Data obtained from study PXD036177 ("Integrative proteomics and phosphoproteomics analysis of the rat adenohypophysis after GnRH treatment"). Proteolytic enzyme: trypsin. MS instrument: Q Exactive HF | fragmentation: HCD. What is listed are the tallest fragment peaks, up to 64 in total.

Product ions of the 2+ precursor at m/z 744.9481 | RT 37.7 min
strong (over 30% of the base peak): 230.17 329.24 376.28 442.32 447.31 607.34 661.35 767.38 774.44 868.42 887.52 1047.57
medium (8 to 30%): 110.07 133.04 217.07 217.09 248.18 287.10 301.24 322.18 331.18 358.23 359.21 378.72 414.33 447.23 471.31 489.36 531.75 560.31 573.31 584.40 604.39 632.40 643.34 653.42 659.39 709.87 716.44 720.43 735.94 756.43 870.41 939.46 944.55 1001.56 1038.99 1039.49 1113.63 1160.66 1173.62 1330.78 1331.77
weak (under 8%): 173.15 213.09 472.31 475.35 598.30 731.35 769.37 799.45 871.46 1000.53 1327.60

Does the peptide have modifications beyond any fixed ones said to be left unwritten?
Reportable modification: yes; a TMT 6/10/11-plex tag on the N-terminus, carbamidomethylation on C6 and a TMT 6/10/11-plex tag on K9.

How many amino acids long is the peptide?
Residue count: 9.

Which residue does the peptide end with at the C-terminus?
K, lysine.

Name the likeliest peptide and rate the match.
[TMT6plex]-VIPTEC[Carbamidomethyl]AIK[TMT6plex] (confident)

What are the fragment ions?
376.28 is y1, 489.36 is y2, 720.43 is y4, 1047.57 is y7, 1160.66 is y8, 329.24 is b1, 442.32 is b2, 1000.53 is b7, 301.24 is a1, 414.33 is a2, 735.94 is p-H2O²⁺, 133.04 is C(cam) immonium, 230.17 is whole tag

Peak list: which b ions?
b1, b2 and b7.